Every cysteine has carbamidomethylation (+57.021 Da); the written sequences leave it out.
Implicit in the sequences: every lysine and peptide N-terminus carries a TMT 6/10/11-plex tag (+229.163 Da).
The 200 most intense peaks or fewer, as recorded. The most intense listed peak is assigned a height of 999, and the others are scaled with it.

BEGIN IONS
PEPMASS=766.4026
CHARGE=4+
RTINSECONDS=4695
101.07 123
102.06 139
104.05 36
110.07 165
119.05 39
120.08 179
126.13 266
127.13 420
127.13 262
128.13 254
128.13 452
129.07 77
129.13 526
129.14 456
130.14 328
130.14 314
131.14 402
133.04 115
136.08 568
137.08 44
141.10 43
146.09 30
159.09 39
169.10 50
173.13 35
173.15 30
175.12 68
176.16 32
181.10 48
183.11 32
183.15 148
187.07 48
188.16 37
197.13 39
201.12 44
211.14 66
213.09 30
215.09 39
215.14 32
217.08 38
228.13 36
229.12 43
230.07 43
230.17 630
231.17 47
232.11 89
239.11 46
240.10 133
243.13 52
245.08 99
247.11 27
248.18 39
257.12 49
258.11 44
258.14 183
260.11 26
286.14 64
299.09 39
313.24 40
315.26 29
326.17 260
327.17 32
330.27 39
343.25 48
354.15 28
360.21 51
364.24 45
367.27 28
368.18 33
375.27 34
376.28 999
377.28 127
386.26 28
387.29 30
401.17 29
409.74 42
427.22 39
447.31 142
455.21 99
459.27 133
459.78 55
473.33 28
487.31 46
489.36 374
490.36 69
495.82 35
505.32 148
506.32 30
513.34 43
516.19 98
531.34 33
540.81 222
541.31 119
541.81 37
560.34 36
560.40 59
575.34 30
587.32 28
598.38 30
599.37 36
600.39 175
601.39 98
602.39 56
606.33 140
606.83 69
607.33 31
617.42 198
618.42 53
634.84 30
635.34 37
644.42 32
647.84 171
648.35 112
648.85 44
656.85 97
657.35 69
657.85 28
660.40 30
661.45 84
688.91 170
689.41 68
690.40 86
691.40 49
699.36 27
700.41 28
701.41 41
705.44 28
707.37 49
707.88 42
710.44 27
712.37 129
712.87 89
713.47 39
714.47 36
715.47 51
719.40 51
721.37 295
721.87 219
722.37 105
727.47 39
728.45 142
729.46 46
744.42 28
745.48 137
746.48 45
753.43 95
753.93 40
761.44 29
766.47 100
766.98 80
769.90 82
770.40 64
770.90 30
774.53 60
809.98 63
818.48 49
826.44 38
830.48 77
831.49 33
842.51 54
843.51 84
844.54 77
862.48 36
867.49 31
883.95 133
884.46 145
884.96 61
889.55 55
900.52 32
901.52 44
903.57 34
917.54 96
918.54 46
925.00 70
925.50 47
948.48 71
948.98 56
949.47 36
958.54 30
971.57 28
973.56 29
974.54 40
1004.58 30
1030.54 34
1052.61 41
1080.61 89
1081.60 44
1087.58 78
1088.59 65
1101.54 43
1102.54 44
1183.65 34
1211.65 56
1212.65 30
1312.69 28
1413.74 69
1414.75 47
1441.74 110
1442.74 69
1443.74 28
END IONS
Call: RGFEVVYMTEPIDEYCVQQLK
Estimated confidence: high
PTMs: only the fixed ones
Chemical formula: C132[13C]8H218N30[15N]2O40S2
Mass error: +5.0 ppm
Cleavages seen: 17 of 20
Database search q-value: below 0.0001
Protein match: Heat shock protein HSP 90-beta (Hsp90ab1, P11499)
Position in protein: 506-526
Protein's organism: Mus musculus
Precursor neutral mass: 3061.581 Da
Explained peaks: immonium Q = 101.07, immonium E = 102.06, immonium M = 104.05, immonium F = 120.08, reporter ion = 126.13, reporter ion = 127.13, reporter ion = 127.13, reporter ion = 128.13, reporter ion = 128.13, reporter ion = 129.13, reporter ion = 129.14, reporter ion = 130.14, reporter ion = 130.14, reporter ion = 131.14, immonium C(cam) = 133.04, immonium Y = 136.08, immonium Y isotope = 137.08, internal PI-CO = 183.15, internal EV-CO = 201.12, internal PI = 211.14, internal DE-CO = 217.08, internal VQ = 228.13, internal EV = 229.12, whole tag = 230.17, whole tag isotope = 231.17, internal CV-CO = 232.11, internal DE = 245.08, internal QQ = 257.12, internal CV = 260.11, internal PID = 326.17, internal PID isotope = 327.17, b4++ = 360.21, y1+ = 376.28, y1+ isotope = 377.28, b5++ = 409.74, internal EPID = 455.21, b6++ = 459.27, b6++ isotope = 459.78, y2+ = 489.36, y2+ isotope = 490.36, b7++ = 540.81, b7++ isotope = 541.31, b7++ 2nd isotope = 541.81, y3-NH3+ = 600.39, b8++ = 606.33, b8++ isotope = 606.83, b8++ 2nd isotope = 607.33, y3+ = 617.42, y3+ isotope = 618.42, b9-H2O++ = 647.84, b9-H2O++ isotope = 648.35, b9-H2O++ 2nd isotope = 648.85, b9++ = 656.85, b9++ isotope = 657.35, b9++ 2nd isotope = 657.85, b10-H2O++ = 712.37, b10-H2O++ isotope = 712.87, b10++ = 721.37, b10++ isotope = 721.87, b10++ 2nd isotope = 722.37, y4-H2O+ = 727.47, y4-NH3+ = 728.45, y4-NH3+ isotope = 729.46, y4+ = 745.48, y4+ isotope = 746.48, b11++ = 769.90, b11++ isotope = 770.40, b11++ 2nd isotope = 770.90, b5+ = 818.48, b12++ = 826.44, y5+ = 844.54, b13++ = 883.95, b13++ isotope = 884.46, b13++ 2nd isotope = 884.96, a6+ = 889.55, b6-NH3+ = 900.52, b6+ = 917.54, b6+ isotope = 918.54, b14++ = 948.48, b14++ isotope = 948.98, b14++ 2nd isotope = 949.47, y6+ = 1004.58, a7+ = 1052.61, b7+ = 1080.61, b7+ isotope = 1081.60, a8+ = 1183.65, b8+ = 1211.65, b8+ isotope = 1212.65, b9+ = 1312.69, a10+ = 1413.74, a10+ isotope = 1414.75, b10+ = 1441.74, b10+ isotope = 1442.74, b10+ 2nd isotope = 1443.74

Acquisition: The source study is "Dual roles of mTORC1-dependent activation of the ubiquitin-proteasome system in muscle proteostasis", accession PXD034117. The material is from Mus musculus. Sample conditions: material: skeletal muscle. The peptides result from digestion with trypsin. Data were collected on Q Exactive HF.